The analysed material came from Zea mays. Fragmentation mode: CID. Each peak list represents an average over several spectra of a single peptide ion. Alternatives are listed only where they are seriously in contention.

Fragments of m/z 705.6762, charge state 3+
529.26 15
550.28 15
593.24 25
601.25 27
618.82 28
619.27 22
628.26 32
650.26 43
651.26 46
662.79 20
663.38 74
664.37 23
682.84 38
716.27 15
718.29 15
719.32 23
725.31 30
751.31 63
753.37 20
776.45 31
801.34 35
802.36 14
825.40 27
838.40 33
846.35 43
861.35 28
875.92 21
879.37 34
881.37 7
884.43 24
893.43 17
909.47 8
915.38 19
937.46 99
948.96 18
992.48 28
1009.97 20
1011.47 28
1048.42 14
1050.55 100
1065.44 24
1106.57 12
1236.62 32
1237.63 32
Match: LDDHFPLVIWQTGSGTQSN [near certain, 99%]
Modifications: none; Chemical formula: C94H139N25O31
Annotated peaks:
y(6): 593.24
y(7): 650.26
y(8): 751.31
y(9): 879.37
y(10): 1065.44
b(5): 628.26
b(6): 725.31
b(7): 838.40
b(8): 937.46
b(9): 1050.55
b(10): 1236.62
b(10)^2: 618.82
b(11)^2: 682.84
b(16)^2: 884.43
y(9)-H2O: 861.35
y(10)-NH3: 1048.42
a(8): 909.47
int. IWQT: 529.26
b(10)+i: 1237.63